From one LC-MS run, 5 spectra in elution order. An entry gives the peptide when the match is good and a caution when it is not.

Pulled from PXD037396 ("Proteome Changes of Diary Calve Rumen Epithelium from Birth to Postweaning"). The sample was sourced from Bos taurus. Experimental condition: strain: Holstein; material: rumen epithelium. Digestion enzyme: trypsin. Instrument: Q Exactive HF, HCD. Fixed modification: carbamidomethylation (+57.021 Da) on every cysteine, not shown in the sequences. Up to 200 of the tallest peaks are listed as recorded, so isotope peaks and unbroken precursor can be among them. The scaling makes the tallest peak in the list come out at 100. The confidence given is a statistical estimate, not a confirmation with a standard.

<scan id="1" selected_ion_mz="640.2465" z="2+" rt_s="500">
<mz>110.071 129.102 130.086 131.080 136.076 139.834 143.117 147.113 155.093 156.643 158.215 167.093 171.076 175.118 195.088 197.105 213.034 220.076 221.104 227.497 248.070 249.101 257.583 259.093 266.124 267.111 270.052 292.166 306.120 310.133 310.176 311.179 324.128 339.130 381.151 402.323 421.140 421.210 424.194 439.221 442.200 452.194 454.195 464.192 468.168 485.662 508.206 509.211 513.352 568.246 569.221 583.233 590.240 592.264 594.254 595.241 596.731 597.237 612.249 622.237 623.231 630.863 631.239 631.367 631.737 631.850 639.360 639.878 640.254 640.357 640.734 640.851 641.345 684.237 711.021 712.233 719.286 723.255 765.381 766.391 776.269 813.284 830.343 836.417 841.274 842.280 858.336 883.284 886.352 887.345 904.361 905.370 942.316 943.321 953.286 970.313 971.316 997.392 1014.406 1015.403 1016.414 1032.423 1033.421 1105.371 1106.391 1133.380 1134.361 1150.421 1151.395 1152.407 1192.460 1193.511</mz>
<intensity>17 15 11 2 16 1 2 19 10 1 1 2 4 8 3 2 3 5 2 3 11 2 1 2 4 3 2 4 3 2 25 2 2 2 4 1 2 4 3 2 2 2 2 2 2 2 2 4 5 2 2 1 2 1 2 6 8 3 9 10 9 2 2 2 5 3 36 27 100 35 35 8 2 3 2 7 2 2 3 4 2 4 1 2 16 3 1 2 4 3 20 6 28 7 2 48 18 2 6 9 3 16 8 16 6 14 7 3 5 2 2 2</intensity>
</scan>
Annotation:
y1 +K	147.113
y2 +Y	310.176
y3 +E	439.221
y4 +E(na)	590.240
y5 +E	719.286
y7 +GQ	904.361
y8 +Q	1032.423
y9 +C	1192.460
y9++	596.731
b2 +SC	248.070
b7	841.274
b8 +E	970.313
b9 +Y	1133.380
y1-H2O	129.102
y1-NH3	130.086
y2-H2O	292.166
y3-H2O	421.210
y7-H2O	886.352
y8-H2O	1014.406
y8-NH3	1015.403
y8-NH3++	508.206
b8-NH3	953.286
a2	220.076
a7	813.284
a8	942.316
prec-H2O++	631.239
prec-NH3++	631.737
immonium Y	136.076
y2 iso1	311.179
y9++ iso1	597.237
b7 iso1	842.280
y7 iso1	905.370
a8 iso1	943.321
b8 iso1	971.316
y8-NH3 iso1	1016.414
y8 iso1	1033.421
Matches:
* SCQGQEEEYK plus a sodium ion in place of a proton (+21.982 Da), site not determined, probability 0.90

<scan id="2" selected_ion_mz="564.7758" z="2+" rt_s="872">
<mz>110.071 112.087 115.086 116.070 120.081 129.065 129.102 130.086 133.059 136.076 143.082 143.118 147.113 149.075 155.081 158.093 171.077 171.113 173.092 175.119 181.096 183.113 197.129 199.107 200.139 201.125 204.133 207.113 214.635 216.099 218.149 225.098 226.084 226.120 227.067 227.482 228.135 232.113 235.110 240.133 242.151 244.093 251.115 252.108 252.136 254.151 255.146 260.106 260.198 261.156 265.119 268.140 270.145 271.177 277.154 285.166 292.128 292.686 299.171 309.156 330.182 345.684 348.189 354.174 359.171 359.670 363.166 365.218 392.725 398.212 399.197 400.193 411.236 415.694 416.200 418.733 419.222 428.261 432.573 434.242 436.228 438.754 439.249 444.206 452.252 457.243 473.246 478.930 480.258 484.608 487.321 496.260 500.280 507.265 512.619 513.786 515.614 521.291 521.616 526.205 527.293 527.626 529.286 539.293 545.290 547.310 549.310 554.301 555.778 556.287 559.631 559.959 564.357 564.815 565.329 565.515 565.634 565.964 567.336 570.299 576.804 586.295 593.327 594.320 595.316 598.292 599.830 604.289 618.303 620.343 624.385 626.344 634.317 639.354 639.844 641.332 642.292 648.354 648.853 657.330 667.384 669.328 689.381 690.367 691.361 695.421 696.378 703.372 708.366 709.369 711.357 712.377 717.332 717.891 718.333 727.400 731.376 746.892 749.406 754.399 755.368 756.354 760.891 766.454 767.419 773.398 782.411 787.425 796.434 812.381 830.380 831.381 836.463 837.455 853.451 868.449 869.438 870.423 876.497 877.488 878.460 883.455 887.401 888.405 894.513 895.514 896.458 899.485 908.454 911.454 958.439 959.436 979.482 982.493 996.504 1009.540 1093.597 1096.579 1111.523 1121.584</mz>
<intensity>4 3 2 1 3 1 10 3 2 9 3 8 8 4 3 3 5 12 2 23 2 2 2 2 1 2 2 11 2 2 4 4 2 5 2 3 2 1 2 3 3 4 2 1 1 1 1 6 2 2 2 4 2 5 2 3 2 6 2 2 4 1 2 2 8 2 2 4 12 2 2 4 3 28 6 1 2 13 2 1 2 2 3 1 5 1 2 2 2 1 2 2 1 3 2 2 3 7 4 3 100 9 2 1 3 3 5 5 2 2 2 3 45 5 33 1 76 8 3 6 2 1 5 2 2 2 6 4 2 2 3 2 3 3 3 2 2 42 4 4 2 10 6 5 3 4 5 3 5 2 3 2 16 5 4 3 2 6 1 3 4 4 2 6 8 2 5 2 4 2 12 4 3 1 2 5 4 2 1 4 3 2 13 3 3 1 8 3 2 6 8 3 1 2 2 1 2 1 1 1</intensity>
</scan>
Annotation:
y1 +R	175.119
y6	604.289
y7 +P(ox)	717.332
y7++	359.171
y8 +P(ox)	830.380
y8++	415.694
y9 +G	887.401
y9++	444.206
y10 +A	958.439
b2 +GL	171.113
b3 +A	242.151
b4 +G	299.171
y1-NH3	158.093
y3-H2O	285.166
y4-H2O	398.212
y4-NH3	399.197
a2	143.118
a4	271.177
immonium R-NH3	112.087
y7++ iso1	359.670
y8++ iso1	416.200
y7 iso1	718.333
y8 iso1	831.381
y9 iso1	888.405
y10 iso1	959.436
Matches:
* GLAGP(ox)P(ox)GMP(ox)GAR, probability 0.60
* GLAGP(ox)P(ox)GM(ox)PGAR, probability 0.10
The doubt is over which residue is modified.

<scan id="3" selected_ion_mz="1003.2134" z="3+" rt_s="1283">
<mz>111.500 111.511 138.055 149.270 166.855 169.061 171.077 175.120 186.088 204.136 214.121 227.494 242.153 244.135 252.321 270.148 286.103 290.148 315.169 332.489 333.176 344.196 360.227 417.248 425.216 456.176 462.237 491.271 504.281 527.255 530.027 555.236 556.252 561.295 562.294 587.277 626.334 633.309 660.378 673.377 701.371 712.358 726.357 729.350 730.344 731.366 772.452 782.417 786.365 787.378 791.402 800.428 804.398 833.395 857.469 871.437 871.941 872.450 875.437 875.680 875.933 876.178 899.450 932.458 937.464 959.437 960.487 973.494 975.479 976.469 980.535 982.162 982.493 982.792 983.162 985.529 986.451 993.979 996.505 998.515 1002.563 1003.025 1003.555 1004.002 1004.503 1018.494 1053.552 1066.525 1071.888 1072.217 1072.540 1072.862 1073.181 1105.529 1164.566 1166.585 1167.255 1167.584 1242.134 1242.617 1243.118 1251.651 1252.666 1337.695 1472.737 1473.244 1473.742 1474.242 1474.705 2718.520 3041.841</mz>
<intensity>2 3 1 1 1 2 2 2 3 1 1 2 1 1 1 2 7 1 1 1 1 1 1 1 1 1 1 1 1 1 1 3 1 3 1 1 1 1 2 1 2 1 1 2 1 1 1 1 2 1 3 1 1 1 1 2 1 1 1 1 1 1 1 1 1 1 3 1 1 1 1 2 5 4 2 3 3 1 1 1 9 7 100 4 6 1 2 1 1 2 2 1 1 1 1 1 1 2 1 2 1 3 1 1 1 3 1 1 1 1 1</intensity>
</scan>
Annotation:
y1 +R	175.120
y2 +D	290.148
y4 +IT	504.281
y5 +E	633.309
y7 +LE	875.437
y8 +G	932.458
y14	1472.737
b8	857.469
b25++	1251.651
b7-H2O	726.357
y14 iso1	1473.742
Matches:
* RGLCGTVLIHKVAGALAEAGVGLEEITDR isolated at M+2, probability 0.50

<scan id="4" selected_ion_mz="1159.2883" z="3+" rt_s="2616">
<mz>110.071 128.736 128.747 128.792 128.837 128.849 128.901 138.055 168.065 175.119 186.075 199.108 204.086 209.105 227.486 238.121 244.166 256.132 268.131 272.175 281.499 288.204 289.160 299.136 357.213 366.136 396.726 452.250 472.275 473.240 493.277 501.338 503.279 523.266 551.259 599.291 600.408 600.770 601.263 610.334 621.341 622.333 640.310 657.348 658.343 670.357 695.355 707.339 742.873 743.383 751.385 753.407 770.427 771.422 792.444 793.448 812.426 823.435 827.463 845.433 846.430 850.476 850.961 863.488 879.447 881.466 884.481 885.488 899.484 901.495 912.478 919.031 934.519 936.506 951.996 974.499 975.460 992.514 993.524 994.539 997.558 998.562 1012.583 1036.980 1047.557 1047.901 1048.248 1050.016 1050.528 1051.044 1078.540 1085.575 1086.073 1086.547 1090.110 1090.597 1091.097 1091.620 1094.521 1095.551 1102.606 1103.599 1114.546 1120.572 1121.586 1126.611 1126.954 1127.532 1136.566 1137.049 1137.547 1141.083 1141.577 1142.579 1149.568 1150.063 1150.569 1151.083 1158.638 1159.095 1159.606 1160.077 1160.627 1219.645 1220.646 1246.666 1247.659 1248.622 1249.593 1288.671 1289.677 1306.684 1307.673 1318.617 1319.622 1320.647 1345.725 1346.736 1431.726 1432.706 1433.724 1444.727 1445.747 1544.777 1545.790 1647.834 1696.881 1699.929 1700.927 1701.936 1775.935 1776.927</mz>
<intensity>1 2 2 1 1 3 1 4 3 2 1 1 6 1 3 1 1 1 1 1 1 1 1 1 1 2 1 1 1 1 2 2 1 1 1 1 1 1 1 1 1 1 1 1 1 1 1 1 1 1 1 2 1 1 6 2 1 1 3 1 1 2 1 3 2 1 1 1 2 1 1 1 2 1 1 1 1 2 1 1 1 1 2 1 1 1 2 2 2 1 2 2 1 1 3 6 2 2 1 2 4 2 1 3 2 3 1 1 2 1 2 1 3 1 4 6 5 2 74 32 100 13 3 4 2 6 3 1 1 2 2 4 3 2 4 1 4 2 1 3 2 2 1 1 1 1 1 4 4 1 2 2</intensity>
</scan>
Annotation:
y1 +R	175.119
y2 +L	288.204
y7	792.444
y7++	396.726
y8 +A	863.488
y9 +A	934.519
y10++ +A	503.279
y11 +P	1102.606
y13 +SG	1246.666
y14 +V	1345.725
y18	1699.929
y18++	850.476
b2 +AH	209.105
b6	551.259
b8 +SL	751.385
b9 +Q	879.447
b10 +L	992.514
b12 +GA	1120.572
b13 +V	1219.645
b13++	610.334
b14 +S	1306.684
b19	1775.935
y11-NH3	1085.575
b10-H2O	974.499
b14-H2O	1288.671
b17-NH3	1544.777
a6	523.266
SPA-H2O internal	238.121
SPA internal	256.132
TGVV internal	357.213
immonium H	110.071
y7 iso1	793.448
b10 iso1	993.524
b13 iso1	1220.646
y13 iso1	1247.659
b14-H2O iso1	1289.677
y14 iso1	1346.736
b17-NH3 iso1	1545.790
y18 iso1	1700.927
y18 iso2	1701.936
b19 iso1	1776.927
Matches:
* AHSSPASLQLGAVSPGTLTPTGVVSGPAAAPAAQHLR isolated at M+1, probability 0.90
Modified residues: none
Explained intensity: 19%
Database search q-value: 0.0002

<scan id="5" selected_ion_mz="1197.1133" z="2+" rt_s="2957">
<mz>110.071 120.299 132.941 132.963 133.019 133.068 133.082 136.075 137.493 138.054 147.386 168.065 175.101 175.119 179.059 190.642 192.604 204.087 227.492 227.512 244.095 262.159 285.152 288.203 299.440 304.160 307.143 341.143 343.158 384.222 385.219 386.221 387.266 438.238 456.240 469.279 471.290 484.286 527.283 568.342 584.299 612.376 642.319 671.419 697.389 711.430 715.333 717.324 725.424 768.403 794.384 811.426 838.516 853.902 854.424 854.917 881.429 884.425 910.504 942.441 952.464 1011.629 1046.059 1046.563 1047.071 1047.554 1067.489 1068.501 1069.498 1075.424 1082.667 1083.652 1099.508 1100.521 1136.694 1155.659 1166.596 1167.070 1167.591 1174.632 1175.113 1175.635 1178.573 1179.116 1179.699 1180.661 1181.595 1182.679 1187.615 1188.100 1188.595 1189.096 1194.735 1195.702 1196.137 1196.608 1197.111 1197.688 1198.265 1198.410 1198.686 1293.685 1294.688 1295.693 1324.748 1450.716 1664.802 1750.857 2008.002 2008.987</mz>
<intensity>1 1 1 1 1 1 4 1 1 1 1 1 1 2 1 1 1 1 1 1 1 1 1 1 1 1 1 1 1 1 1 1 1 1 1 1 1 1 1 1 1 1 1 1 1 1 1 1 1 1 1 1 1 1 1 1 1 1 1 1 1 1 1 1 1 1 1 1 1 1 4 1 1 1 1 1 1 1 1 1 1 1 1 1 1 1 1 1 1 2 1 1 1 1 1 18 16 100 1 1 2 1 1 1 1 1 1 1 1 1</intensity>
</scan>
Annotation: no assignments
Matches: none found